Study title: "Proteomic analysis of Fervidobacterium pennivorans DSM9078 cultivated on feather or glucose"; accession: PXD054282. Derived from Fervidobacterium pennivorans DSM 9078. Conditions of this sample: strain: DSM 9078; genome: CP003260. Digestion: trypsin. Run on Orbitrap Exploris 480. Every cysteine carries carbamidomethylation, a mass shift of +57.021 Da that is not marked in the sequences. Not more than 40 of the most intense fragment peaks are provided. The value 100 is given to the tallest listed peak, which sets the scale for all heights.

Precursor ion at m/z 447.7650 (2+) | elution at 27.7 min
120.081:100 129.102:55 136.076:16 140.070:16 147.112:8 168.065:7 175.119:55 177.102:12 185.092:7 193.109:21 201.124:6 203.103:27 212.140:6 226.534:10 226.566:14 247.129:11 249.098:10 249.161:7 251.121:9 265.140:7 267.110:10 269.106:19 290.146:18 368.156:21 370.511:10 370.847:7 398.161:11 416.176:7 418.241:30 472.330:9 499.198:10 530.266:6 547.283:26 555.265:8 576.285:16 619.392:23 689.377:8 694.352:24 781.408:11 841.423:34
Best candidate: M(ox)KFIIAR
Match probability: 0.98
Other candidates: nothing close
Mods: oxidation on M1
Elemental formula: C41H71N11O9S
Calculated monoisotopic mass: 893.5157 Da
Intensity explained: 27%
Bond coverage: 3 of 6
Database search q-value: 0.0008
From protein: Large ribosomal subunit protein uL3 (rplC, H9UD97)
Residues: 2-8
Measured neutral mass: 893.515 Da
Residues the ladder does not order: M1-K2, I4-A6
Ion assignments:
120.081 100 imm F
129.102 55 ?
136.076 16 ?
140.070 16 ?
147.112 8 ?
168.065 7 ?
175.119 55 y1
177.102 12 ?
185.092 7 ?
193.109 21 ?
201.124 6 ?
203.103 27 ?
212.140 6 b2-CH4SO
226.534 10 ?
226.566 14 ?
247.129 11 ?
249.098 10 ?
249.161 7 ?
251.121 9 ?
265.140 7 ?
267.110 10 ?
269.106 19 ?
290.146 18 ?
368.156 21 ?
370.511 10 ?
370.847 7 ?
398.161 11 ?
416.176 7 ?
418.241 30 ?
472.330 9 y4
499.198 10 ?
530.266 6 ?
547.283 26 ?
555.265 8 ?
576.285 16 ?
619.392 23 y5
689.377 8 ?
694.352 24 ?
781.408 11 ?
841.423 34 ?
Probable co-eluting peptide: TEHMFFEKDR (3+, m/z 447.21): y2 290.146, b3 368.156, y3 418.241, b4 499.198, y4 547.283, y5 694.352, y6 841.423